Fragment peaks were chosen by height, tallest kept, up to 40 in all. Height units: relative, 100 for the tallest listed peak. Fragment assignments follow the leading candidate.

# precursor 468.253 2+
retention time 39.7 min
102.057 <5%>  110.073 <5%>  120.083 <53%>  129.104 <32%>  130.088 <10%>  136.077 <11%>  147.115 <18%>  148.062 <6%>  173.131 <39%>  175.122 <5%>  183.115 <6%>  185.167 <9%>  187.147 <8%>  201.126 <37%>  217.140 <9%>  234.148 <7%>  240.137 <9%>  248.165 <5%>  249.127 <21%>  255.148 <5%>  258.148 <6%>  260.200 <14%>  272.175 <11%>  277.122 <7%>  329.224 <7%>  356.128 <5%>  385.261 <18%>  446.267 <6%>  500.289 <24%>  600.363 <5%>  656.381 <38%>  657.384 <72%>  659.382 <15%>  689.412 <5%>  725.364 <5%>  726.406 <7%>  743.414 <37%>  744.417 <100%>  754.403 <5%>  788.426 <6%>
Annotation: {"Imm-F": 120.08, "y1-H2O": 129.10, "a2": 249.13, "y1": 147.12, "y6": 659.38, "y2": 260.20, "y1-NH3": 130.09, "b2": 277.12, "y4": 446.27, "y7": 788.43, "Imm-E": 102.06}
Top candidate: FENVADLK
Confidence: very high, 99%
Molecular formula: C42H66N10O14 | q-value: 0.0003 | Protein match: YqgU-like 6-bladed beta-propeller domain-containing protein (RAK27_06250, A0AAW9JRM1) | Location: 348-355 | Observed mass: 934.491 Da | Residues the ladder does not order: N3-V4, A5-D6

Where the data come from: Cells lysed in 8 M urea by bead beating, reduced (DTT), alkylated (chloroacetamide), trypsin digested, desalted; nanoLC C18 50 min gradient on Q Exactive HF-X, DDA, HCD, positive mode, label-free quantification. Recorded for this sample: material: bacterial cells; medium: meat simulation medium; time: exponential growth phase. Digest: trypsin. Spectra from Q Exactive HF-X, fragmentation method HCD.